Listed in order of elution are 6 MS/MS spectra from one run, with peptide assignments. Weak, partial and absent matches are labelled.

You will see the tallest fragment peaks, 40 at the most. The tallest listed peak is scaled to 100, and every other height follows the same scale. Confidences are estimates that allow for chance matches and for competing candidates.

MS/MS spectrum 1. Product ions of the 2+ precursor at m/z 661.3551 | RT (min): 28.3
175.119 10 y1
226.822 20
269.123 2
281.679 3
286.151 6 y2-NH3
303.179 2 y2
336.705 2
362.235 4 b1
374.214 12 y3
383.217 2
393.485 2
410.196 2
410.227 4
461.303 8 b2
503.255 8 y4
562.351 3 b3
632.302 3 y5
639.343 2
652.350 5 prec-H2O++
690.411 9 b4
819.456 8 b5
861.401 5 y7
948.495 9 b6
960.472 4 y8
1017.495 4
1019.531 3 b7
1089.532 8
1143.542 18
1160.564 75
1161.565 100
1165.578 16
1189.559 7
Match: [TMTpro]-GVTQEQ[Deamidated]AQR
Estimated confidence: high, 99%
Precursor error: -0.1 ppm | Matched intensity: 27% | Measured neutral mass: 1320.696 Da

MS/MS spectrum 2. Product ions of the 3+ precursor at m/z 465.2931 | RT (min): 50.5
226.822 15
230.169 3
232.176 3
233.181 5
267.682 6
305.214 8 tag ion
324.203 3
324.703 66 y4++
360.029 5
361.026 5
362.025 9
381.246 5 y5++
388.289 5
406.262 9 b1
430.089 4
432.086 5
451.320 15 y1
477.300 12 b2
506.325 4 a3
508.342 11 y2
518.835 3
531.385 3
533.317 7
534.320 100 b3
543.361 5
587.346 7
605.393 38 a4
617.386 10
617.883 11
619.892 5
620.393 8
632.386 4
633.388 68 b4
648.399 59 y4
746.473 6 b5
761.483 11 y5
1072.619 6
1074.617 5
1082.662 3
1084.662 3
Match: [TMTpro]-TAGVIGT[Dehydrated]GK[TMTpro]
Estimated confidence: fairly high, 90%
Precursor error: -0.8 ppm | Matched intensity: 74% | Measured neutral mass: 1392.857 Da

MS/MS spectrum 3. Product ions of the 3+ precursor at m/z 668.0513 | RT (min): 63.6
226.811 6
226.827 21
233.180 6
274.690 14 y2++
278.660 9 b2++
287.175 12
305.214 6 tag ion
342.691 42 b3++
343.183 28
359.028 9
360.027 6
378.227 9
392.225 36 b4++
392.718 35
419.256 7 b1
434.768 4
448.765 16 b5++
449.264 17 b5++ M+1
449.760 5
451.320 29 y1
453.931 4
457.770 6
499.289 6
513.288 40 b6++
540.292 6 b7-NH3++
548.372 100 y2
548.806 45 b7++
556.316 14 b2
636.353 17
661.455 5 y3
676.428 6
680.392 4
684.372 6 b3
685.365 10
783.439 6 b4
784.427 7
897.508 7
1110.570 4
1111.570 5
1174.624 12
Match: [TMTpro]-NHQVLQ[Deamidated]AMNLPK[TMTpro]
Estimated confidence: low, 45%
Could also be: [TMTpro]-NHQ[Deamidated]VLQAMNLPK[TMTpro] (low, 40%)
Species: Bdellovibrio bacteriovorus | Measured neutral mass: 2001.132 Da

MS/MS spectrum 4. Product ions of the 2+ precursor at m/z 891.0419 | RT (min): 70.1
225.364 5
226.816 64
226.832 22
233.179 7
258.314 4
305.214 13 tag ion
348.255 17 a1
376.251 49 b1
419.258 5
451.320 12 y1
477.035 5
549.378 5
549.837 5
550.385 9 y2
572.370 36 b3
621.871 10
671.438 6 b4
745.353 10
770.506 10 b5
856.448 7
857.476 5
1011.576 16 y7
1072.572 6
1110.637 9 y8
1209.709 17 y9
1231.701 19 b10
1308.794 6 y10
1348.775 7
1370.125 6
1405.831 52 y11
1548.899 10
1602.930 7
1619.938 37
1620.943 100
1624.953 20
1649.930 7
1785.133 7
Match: [TMTpro]-APVVVPAGVDVK[TMTpro] plus a sodium ion in place of a proton (+21.982 Da), site not determined
Estimated confidence: fairly high, 90%
Measured neutral mass: 1780.069 Da

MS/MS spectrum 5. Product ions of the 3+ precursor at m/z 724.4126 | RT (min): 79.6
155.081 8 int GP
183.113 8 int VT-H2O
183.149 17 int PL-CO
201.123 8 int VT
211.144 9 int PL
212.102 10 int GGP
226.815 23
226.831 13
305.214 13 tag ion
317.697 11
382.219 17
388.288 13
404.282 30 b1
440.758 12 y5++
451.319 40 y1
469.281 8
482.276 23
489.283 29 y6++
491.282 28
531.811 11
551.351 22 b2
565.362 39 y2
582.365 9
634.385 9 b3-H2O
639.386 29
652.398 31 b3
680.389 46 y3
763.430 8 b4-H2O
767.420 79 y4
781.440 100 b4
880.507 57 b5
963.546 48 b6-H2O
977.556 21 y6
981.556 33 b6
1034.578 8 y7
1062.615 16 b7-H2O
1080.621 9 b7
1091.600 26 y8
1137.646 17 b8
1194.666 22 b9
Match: [TMTpro]-VFTEVTVGGPLSN[Deamidated]NK[TMTpro]
Estimated confidence: high, 98%
Precursor error: +1.3 ppm | Matched intensity: 81% | Measured neutral mass: 2170.216 Da

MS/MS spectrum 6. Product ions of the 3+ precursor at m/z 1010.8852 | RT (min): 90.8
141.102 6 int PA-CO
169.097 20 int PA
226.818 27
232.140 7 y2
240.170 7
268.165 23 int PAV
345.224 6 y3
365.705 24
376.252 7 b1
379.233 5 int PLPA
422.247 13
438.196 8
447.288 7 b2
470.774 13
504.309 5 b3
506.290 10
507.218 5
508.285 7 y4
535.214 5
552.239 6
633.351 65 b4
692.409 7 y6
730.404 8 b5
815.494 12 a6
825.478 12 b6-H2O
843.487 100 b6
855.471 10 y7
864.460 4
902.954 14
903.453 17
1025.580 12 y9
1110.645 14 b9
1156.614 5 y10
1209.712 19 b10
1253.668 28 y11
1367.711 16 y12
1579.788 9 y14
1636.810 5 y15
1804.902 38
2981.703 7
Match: [TMTpro]-AAGEPLPAVVP[Oxidation]AGPDNPMGLYALYIGR selected as M+1
Estimated confidence: fairly high, 90%
Matched intensity: 68% | Measured neutral mass: 3029.634 Da (M+1 peak)

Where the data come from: The enzyme used for digestion was trypsin. Which instrument? Orbitrap Fusion Lumos.